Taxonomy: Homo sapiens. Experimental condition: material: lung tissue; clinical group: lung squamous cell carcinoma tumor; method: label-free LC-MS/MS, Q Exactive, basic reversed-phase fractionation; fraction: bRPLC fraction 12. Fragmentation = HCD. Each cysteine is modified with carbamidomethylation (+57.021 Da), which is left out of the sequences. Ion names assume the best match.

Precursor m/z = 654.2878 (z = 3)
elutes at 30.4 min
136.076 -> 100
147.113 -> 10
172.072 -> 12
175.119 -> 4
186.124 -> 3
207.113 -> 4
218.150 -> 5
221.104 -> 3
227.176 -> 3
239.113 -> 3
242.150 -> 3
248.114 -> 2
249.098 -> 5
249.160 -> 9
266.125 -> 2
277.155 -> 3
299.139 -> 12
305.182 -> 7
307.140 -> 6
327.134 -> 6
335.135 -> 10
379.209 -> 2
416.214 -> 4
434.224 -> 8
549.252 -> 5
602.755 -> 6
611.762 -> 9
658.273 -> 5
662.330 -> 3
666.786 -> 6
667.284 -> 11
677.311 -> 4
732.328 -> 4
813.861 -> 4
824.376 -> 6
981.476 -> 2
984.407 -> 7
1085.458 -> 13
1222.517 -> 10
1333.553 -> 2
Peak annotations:
y1 +K	147.113
y2 +A	218.150
y3 +S	305.182
y4 +E	434.224
y5 +D	549.252
y6 +Q	677.311
y7 +F	824.376
y8 +C	984.407
y9 +T	1085.458
y10 +H	1222.517
y10 2+	611.762
y12 2+ +IQ	732.328
y13 2+ +Y	813.861
b2 +[+43.0058]-GA	172.072
b3 +Y	335.135
y4-H2O	416.214
y5-H2O 2+	266.125
y10-H2O 2+	602.755
y11-NH3	1333.553
y11-H2O 2+	666.786
y11-NH3 2+	667.284
a3	307.140
internal HT-H2O	221.104
internal HT	239.113
internal IQ	242.150
internal YI-CO	249.160
internal YI	277.155
internal YY-CO	299.139
internal YY	327.134
internal IQH	379.209
imm Y	136.076
Best match: [+43.0058]-GAYYIQHTCFQDESAK - 0.99
Calculated monoisotopic mass: 1959.8421 Da
Error: -0.3 ppm
From protein: Plakophilin-1 (PKP1, Q13835)
Protein's organism: Homo sapiens
Precursor neutral mass: 1959.842 Da
Residues whose order the peaks leave open: G1-A2, I5-Q6